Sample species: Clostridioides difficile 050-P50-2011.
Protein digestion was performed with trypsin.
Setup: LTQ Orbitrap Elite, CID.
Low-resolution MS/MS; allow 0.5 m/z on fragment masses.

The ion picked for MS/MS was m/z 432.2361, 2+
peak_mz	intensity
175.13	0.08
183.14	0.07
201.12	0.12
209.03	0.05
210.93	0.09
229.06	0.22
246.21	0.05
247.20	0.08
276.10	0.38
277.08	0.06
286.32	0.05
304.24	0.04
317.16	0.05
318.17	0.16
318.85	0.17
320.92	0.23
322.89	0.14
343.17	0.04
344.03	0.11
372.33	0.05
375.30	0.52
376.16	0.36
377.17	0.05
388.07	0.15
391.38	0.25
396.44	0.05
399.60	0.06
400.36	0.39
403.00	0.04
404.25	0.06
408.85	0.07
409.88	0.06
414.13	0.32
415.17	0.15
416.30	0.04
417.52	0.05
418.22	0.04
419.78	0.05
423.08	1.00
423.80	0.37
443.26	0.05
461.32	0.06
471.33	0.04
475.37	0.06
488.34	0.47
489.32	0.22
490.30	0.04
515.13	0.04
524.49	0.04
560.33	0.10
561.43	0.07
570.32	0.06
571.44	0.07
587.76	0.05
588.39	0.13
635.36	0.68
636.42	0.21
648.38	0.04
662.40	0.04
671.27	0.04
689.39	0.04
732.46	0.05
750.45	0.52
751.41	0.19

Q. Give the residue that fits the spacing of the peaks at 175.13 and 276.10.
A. The gap is 100.97, which matches threonine (T), residue mass 101.05.

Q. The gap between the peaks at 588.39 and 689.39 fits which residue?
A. The residue mass of threonine (T) is 101.05, which matches the gap of 101.00.

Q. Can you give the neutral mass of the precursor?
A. The expression (m/z − 1.00728) × 2 evaluates to 862.458 Da.

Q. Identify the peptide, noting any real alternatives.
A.
#1 IDM(+15.99)LVTR - 0.99

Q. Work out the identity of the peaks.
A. 175.13: y1; 276.10: y2; 375.30: y3; 488.34: y4; 635.36: y5; 318.17: y5++; 750.45: y6; 229.06: b2; 588.39: b5; 689.39: b6; 732.46: y6-H2O; 210.93: b2-H2O; 570.32: b5-H2O; 671.27: b6-H2O; 201.12: a2; 560.33: a5; 423.08: parent-H2O++; 636.42: y5 isotope; 751.41: y6 isotope

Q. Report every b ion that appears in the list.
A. b2, b5 and b6.